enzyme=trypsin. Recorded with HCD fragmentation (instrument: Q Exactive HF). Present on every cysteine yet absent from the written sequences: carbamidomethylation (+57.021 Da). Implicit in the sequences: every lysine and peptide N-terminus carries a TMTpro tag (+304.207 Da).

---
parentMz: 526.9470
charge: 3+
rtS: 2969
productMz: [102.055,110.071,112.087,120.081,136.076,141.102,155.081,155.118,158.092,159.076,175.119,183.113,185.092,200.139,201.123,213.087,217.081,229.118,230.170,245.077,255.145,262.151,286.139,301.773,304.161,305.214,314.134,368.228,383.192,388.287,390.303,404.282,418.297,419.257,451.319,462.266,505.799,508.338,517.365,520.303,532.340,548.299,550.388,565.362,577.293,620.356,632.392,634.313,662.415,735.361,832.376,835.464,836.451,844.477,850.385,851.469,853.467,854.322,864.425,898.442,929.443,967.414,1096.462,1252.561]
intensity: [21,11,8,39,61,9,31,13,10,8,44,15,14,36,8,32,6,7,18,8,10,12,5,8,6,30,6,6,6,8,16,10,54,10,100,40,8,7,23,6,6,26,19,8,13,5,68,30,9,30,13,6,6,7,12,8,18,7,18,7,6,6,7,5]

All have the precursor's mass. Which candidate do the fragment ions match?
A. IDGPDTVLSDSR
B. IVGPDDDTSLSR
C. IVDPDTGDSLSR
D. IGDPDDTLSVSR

Answer: C, IVDPDTGDSLSR. Matches among the b and y ions: 4 for A, 5 for B, 11 for C and 3 for D.

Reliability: near certain
Peak labels: y1 +R = 175.119, y2 +S = 262.151, y4 +SL = 462.266, y5 +D = 577.293, y6 +G = 634.313, y7 +T = 735.361, y8 +D = 850.385, b1 +I = 418.297, b2 +V = 517.365, b3 +D = 632.392, b5 +PD = 844.477, y1-NH3 = 158.092, y8-H2O = 832.376, a1 = 390.303, int. PDT = 314.134, R-NH3 immonium = 112.087, cleaved tag = 305.214